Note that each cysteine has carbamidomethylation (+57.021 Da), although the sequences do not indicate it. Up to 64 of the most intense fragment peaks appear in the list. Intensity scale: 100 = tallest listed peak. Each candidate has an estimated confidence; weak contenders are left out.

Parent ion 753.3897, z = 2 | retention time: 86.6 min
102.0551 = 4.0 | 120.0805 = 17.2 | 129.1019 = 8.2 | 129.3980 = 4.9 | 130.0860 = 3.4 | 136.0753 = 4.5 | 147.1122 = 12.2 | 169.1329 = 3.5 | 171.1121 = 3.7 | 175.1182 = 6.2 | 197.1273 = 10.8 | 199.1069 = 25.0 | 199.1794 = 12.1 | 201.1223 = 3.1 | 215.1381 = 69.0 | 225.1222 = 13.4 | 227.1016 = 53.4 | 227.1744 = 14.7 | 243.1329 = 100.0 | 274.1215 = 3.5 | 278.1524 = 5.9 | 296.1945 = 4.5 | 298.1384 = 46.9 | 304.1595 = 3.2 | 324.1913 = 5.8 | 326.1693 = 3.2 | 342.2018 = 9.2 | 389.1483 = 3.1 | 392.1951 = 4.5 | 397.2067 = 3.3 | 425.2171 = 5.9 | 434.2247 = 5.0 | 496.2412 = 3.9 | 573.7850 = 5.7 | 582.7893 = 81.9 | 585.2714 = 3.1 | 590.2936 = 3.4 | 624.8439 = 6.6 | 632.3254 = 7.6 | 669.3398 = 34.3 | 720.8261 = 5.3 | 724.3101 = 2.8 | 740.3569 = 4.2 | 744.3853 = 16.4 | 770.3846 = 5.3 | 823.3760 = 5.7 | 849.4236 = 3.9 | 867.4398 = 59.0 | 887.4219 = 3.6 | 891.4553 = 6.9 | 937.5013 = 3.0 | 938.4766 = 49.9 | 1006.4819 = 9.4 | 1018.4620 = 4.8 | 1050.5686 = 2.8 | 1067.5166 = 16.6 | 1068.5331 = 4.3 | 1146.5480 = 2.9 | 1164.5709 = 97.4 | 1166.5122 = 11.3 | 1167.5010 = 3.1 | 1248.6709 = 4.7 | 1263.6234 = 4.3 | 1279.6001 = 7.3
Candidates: {"EIVPEAPTPFFMK": "secure, 99%"}
Modifications: none; Molecular formula: C72H108N14O19S; Cleavages seen: 10 of 12; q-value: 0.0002; Residues whose order the peaks leave open: E1-I2, P9-F10
Ions assigned:
y1 147.1122
y2 278.1524
y3 425.2171
y5 669.3398
y6 770.3846
y7 867.4398
y7 2+ 434.2247
y8 938.4766
y9 1067.5166
y10 1164.5709
y10 2+ 582.7893
y11 2+ 632.3254
b2 243.1329
b3 342.2018
y1-H2O 129.1019
y1-NH3 130.0860
y7-H2O 849.4236
y10-H2O 2+ 573.7850
b2-H2O 225.1222
b3-H2O 324.1913
a1 102.0551
a2 215.1381
p-H2O 2+ 744.3853
internal VP-CO 169.1329
internal PT-CO 171.1121
internal VP 197.1273
internal PT 199.1069
internal PE 227.1016
internal PEA 298.1384
internal VPE 326.1693
internal PFF 392.1951
internal VPEA 397.2067
internal PEAPT 496.2412
internal PTPFF 590.2936
immonium F 120.0805

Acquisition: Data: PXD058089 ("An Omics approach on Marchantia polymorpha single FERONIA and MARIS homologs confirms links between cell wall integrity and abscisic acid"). The origin of the sample is Marchantia polymorpha. Sample conditions: run type: fraction series; material: thallus with rhizoids; pooled conditions: Tak-1, Tak-2, Mpfer-1, Mpmri-1; extract: strong cation exchange fractionation; fraction: SCX fraction 7. Proteins were proteolysed with trypsin. The measurements used Q Exactive Plus as the mass spectrometer and HCD for fragmentation.